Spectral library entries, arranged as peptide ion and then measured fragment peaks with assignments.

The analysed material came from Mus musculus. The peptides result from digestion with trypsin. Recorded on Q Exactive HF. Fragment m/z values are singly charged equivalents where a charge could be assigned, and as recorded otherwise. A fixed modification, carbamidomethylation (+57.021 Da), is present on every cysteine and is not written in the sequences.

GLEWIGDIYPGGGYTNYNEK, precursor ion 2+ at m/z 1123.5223
159.091 28% "W immonium"
169.133 3%
171.112 23% "b2"
178.053 4%
197.128 3%
210.025 4%
239.174 4%
258.146 6% "y2-H2O"
272.176 11%
278.115 3% "internal-NY"
282.141 4% "b3-H2O"
286.139 13% "internal-IGD"
288.134 5% "internal-EW-CO"
298.119 6% "internal-EW-H2O"
299.171 4%
300.153 22% "b3"
316.128 15% "internal-EW"
368.218 8%
373.171 6% "y3-NH3"
384.192 4%
390.200 7% "y3"
404.193 6%
411.202 6% "internal-LEW-H2O"
429.211 3% "internal-LEW"
432.187 5% "internal-PGGGY"
441.215 11%
454.192 7%
458.240 11% "a4"
472.218 10% "internal-WIGD"
486.234 21% "b4"
515.224 5%
553.261 8% "y4"
554.293 6%
571.323 5% "a5"
591.290 3%
599.316 9% "b5"
612.239 3%
630.255 5%
647.280 5%
667.305 12% "y5"
753.357 9% "b7-H2O"
768.350 15% "y6"
771.364 5% "b7"
793.321 3%
810.333 6%
811.369 15%
924.389 3%
931.416 3% "y7"
988.434 4% "y8"
989.451 3%
1045.455 7% "y9"
1053.429 4%
1084.488 5%
1085.465 4%
1102.483 12% "y10"
1164.509 4%
1181.523 5% "y11-H2O"
1182.512 11% "y11-NH3"
1183.530 7%
1199.531 100% "y11"
1344.597 5%
1362.597 15% "y12"
1475.674 4% "y13"
1647.724 16% "y15"
Match confidence: 99%

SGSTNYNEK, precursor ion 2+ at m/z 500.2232
70.065 17%
71.157 12%
72.081 21%
74.060 19% "T immonium"
77.845 13%
84.044 26% "E-H2O immonium"
84.081 44% "K-NH3 immonium"
84.217 15%
117.065 98% "a2"
129.102 99% "y1-H2O"
130.086 41% "y1-NH3"
136.076 31% "Y immonium"
143.082 33%
145.061 100% "b2"
147.113 62% "y1"
171.075 17% "internal-ST-H2O"
175.119 20%
189.085 16% "internal-ST"
201.971 14%
232.093 18% "b3"
258.145 27% "y2-H2O"
273.033 30%
276.155 19% "y2"
278.113 19% "internal-NY"
369.189 15%
373.171 26% "y3-NH3"
390.196 33% "y3"
419.191 17% "y7-H2O^2"
491.770 21%
492.269 23%
553.259 43% "y4"
577.268 20%
616.326 27%
667.302 41% "y5"
950.506 16%
Match confidence: 99%